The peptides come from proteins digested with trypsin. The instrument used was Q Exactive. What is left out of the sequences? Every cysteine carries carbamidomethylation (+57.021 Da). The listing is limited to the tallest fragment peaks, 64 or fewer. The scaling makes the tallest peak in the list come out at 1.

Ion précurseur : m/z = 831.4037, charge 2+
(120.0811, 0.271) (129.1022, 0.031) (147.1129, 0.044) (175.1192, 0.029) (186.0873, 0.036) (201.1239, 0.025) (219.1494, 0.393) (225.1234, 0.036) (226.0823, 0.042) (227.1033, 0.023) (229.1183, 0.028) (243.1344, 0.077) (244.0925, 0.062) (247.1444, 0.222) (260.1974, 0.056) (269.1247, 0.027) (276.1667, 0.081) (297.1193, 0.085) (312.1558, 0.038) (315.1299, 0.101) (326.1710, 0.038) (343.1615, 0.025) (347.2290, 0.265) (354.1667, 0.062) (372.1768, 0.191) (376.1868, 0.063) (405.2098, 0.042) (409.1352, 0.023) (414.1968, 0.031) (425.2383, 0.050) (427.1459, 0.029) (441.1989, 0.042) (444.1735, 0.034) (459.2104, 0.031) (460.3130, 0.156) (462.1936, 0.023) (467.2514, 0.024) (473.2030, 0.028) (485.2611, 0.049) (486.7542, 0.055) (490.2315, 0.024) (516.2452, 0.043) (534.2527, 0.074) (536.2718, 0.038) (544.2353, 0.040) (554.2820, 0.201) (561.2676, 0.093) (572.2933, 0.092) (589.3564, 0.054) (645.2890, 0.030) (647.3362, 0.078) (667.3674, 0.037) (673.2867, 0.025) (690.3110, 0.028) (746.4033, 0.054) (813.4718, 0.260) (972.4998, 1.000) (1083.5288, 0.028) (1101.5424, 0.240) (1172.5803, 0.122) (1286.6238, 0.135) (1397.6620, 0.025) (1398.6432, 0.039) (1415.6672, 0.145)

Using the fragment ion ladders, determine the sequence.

Precursor m/z = 831.4037, charge = 2+, neutral mass = 1660.793 Da.

y series, C-terminal end first, starting from the mass of water plus a proton (19.018):
y1 175.1192: +156.1014 = R
y2 276.1667: +101.0475 = T
y3 405.2098: +129.0431 = E
y4 534.2527: +129.0429 = E
y5 647.3362: +113.0835 = L/I
y6 746.4033: +99.0671 = V
y8 972.4998: +226.0965 = a gap, perhaps E + P
y9 1101.5424: +129.0426 = E
y10 1172.5803: +71.0379 = A
y11 1286.6238: +114.0435 = N
y12 1415.6672: +129.0434 = E
Remainder from the last y ion to MH+: 246.13 = a gap, perhaps F + V

b-ion series, N-terminus onward, starting at 1.007 (a proton):
b2 247.1444: +246.1371 = a gap, perhaps F + V
b3 376.1868: +129.0424 = E
b4 490.2315: +114.0447 = N
b5 561.2676: +71.0361 = A
b6 690.3110: +129.0434 = E

Combined: [246.1371]ENAE[226.0965]VLEETR. These steps give only the mass of each gap. Any L could be I.

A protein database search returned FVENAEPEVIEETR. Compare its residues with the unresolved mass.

246.1371 = FV (calculated 246.137)
226.0965 = PE (calculated 226.095)
Whole peptide: calculated 1660.794 Da, measured 1660.793.

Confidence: confident
Peak labels: {"120.0811": "immonium F", "175.1192": "y1", "186.0873": "int(NA)", "201.1239": "int(VE-CO)", "219.1494": "a2", "225.1234": "int(IE-H2O)", "226.0823": "int(EN-H2O)", "227.1033": "int(EP)", "229.1183": "int(VE)", "243.1344": "int(IE)", "244.0925": "int(EN)", "247.1444": "b2", "276.1667": "y2", "297.1193": "int(ENA-H2O)", "315.1299": "int(ENA)", "326.1710": "int(PEV)", "343.1615": "int(VEN)", "354.1667": "int(IEE-H2O)", "372.1768": "int(IEE)", "376.1868": "b3", "405.2098": "y3", "414.1968": "int(VENA)", "444.1735": "int(ENAE)", "473.2030": "b4-NH3", "486.7542": "y8²⁺", "490.2315": "b4", "516.2452": "y4-H2O", "534.2527": "y4", "544.2353": "b5-NH3", "561.2676": "b5", "647.3362": "y5", "673.2867": "b6-NH3", "690.3110": "b6", "746.4033": "y6", "972.4998": "y8", "1083.5288": "y9-H2O", "1101.5424": "y9", "1172.5803": "y10", "1286.6238": "y11", "1397.6620": "y12-H2O", "1398.6432": "y12-NH3", "1415.6672": "y12"}